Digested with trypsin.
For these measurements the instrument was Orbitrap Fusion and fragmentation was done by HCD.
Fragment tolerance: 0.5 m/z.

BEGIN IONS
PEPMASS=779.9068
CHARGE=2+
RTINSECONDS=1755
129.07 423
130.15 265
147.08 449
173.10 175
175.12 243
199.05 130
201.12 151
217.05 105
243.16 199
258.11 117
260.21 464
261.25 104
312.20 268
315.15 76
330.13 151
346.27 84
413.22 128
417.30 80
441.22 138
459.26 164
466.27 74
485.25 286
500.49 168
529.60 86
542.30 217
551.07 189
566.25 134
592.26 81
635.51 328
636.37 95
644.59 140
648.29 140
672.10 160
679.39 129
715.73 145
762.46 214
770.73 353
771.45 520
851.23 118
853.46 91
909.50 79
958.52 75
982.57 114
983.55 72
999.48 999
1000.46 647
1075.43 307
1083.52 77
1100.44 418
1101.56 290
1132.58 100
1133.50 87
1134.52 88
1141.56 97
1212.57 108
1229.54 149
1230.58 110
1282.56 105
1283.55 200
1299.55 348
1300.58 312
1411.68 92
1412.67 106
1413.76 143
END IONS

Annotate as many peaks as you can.
999.48 is y9+, 1000.46 is y9+ isotope, 260.21 is y2+, 147.08 is y1+, 129.07 is y1-H2O+, 1100.44 is y10+, 770.73 is prec-H2O++, 1299.55 is b12+, 1300.58 is b12+ isotope, 1101.56 is y10+ isotope, 312.20 is b3-H2O+, 542.30 is b5-H2O+, 243.16 is y2-NH3+, 500.49 is y9++, 459.26 is b4+, 672.10 is y12++, 330.13 is b3+, 1229.54 is y11+, 441.22 is b4-H2O+, 199.05 is b2-H2O+, 1230.58 is y11+ isotope, 1212.57 is y11-NH3+, 1412.67 is b13+, 1282.56 is b12-NH3+, 217.05 is b2+, 1411.68 is y13-H2O+, 1083.52 is y10-NH3+

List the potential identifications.
ESLETPSNGRIDIK (prob. 99%)

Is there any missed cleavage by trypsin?
Number missed: 1, directly after R10.